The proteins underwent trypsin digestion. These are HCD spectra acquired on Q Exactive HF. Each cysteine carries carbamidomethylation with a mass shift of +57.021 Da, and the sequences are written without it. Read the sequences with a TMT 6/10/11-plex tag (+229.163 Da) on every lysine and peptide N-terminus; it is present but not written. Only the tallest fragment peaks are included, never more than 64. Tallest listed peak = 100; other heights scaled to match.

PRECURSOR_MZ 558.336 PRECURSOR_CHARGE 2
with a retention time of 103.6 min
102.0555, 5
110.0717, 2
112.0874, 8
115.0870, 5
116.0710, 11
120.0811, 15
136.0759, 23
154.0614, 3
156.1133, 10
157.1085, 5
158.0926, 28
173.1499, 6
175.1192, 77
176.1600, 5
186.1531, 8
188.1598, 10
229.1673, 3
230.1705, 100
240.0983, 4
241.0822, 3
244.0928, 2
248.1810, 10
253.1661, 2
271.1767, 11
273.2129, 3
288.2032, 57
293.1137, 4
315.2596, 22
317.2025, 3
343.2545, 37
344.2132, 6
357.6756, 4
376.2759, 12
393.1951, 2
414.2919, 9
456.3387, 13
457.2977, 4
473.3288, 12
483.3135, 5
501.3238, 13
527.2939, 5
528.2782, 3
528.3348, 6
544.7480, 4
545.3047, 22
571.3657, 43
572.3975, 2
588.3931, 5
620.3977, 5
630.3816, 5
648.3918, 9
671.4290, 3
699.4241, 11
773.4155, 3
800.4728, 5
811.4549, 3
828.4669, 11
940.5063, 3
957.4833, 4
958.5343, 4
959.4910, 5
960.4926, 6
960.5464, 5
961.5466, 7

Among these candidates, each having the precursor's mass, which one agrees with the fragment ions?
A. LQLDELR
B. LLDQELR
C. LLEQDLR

Candidate B: LLDQELR. The b and y ion matches total 6 for A, 9 for B and 6 for C.

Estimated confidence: 99%
Identified fragments:
102.06 → immonium E
112.09 → immonium R-NH3
157.11 → y1-H2O
158.09 → y1-NH3
175.12 → y1
230.17 → whole tag
244.09 → int. DQ
271.18 → y2-NH3
288.20 → y2
315.26 → a1
343.25 → b1
456.34 → b2
527.29 → y4-H2O
528.28 → y4-NH3
545.30 → y4
571.37 → b3
671.43 → a4
699.42 → b4
773.42 → y6
800.47 → a5
828.47 → b5